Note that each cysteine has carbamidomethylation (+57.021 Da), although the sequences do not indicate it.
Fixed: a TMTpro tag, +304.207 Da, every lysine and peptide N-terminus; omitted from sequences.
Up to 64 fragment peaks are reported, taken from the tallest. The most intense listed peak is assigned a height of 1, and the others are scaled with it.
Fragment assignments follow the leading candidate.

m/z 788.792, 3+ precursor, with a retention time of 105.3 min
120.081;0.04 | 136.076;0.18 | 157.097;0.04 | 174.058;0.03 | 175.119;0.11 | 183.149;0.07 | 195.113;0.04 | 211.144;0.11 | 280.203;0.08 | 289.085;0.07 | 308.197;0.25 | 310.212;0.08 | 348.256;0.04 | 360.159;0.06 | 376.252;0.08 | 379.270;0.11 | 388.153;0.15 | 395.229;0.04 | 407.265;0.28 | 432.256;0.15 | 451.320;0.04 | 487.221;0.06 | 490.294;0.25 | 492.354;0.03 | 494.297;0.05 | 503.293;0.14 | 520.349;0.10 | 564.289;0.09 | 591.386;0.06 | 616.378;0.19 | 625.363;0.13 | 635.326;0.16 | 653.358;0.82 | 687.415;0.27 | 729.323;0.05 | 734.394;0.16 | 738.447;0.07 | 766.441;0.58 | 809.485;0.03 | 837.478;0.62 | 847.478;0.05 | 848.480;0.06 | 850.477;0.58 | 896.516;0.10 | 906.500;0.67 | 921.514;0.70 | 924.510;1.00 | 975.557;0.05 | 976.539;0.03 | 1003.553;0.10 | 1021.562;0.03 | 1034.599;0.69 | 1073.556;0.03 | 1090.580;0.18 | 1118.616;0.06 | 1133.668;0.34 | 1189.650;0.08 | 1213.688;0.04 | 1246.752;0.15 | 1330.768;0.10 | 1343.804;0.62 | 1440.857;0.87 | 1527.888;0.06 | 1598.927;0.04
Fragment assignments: 924.510 b6, 1440.857 y14, 653.358 b3, 921.514 y9, 1034.599 y10, 906.500 b6-18, 837.478 b5, 1343.804 y13, 850.477 y8, 766.441 b4, 1133.668 y11, 407.265 internal-PPLV, 687.415 y7, 490.294 b2, 308.197 internal-PPL, 616.378 y6, 136.076 imm(Y), 1246.752 y12, 432.256 y4, 503.293 y5, 625.363 a3, 175.119 y1, 211.144 internal-PL, 896.516 a6, 1003.553 b7-18, 520.349 internal-PPLVI, 1330.768 b10, 376.252 b1, 310.212 internal-PLV, 183.149 internal-PL-28, 738.447 a4, 1118.616 b8, 1527.888 y15, 591.386 internal-PPLVIA, 395.229 internal-SPPL, 1598.927 y16, 348.256 a1, 195.113 internal-PP, 1213.688 b9-18, 809.485 a5, 1021.562 b7
Peptide candidates:
- ANYLASPPLVIAYAIAGTVR, 0.99
Modifications: only the fixed ones
Formula: C104[13C]7H179N25[15N]2O29
Cleavages seen: 17 of 19
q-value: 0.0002
From protein: Cytoplasmic aconitate hydratase (Aco1, Q63270)
Location: 548-567
Taxon: Rattus norvegicus
Observed mass: 2363.354 Da
Order not shown by the fragments: G17-V19

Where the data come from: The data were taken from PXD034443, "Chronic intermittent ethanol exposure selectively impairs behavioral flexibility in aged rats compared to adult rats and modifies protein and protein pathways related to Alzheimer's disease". The material is from Rattus norvegicus. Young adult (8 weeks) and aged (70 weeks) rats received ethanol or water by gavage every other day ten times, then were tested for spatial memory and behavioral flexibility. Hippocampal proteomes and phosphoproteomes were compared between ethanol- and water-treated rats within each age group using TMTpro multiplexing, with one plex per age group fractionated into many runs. Sample conditions: material: hippocampus; time: aged (70 weeks old at start); tmt mix: ethanol gavage and water gavage rats; fraction: 6. Protein digestion was performed with trypsin. Spectrometer: Q Exactive HF.